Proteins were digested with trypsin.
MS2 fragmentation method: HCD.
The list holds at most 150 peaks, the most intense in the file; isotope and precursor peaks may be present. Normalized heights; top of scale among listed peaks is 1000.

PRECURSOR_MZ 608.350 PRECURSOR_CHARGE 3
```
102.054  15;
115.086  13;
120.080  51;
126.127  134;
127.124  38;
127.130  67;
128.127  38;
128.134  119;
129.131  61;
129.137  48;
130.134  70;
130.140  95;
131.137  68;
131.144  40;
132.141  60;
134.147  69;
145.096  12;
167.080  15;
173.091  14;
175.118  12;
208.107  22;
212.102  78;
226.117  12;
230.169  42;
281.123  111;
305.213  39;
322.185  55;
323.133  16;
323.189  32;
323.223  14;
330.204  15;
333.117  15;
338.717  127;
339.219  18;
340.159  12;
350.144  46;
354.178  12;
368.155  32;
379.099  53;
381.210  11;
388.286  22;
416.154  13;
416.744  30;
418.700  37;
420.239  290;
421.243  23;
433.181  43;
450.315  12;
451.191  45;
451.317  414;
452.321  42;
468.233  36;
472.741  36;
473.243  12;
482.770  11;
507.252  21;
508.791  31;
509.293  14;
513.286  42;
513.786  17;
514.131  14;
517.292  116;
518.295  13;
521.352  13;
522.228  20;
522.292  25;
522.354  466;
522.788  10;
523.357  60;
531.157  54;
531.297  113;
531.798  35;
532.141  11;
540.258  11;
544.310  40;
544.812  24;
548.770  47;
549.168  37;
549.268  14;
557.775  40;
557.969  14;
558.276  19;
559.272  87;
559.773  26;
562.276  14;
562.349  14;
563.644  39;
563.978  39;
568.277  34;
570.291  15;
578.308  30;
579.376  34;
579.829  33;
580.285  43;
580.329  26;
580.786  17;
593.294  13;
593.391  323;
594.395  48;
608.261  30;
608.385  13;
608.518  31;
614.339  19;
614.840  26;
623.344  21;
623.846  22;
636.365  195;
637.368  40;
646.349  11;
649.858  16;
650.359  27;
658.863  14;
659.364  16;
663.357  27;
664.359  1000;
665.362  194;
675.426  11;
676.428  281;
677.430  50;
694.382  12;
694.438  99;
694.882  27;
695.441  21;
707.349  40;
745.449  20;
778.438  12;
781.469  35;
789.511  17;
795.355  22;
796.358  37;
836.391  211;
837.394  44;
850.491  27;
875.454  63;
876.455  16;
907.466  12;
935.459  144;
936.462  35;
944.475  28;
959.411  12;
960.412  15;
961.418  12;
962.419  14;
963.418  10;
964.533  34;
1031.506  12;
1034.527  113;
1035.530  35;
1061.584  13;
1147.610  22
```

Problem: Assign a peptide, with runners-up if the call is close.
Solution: [TMTpro]-SGEEEVVIPQK[TMTpro] [almost certain]

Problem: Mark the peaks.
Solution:
ion	m/z
imm E	102.054
reporter	126.127
reporter	127.124
reporter	127.130
reporter	128.127
reporter	128.134
reporter	129.131
reporter	129.137
reporter	130.134
reporter	130.140
reporter	131.137
reporter	131.144
reporter	132.141
reporter	134.147
intact tag	305.213
y3-NH3++	330.204
y3++	338.717
y3++ isotope	339.219
y1	451.317
y1 isotope	452.321
y2-NH3	562.349
b3	578.308
y2	579.376
y3	676.428
y3 isotope	677.430
b4	707.349
y4	789.511
b5	836.391
b5 isotope	837.394
a6	907.466
b6	935.459
b6 isotope	936.462
b7	1034.527
b7 isotope	1035.530
b8	1147.610

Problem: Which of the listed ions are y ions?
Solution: y1, y2, y3 and y4.

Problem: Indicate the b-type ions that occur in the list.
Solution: b3, b4, b5, b6, b7 and b8.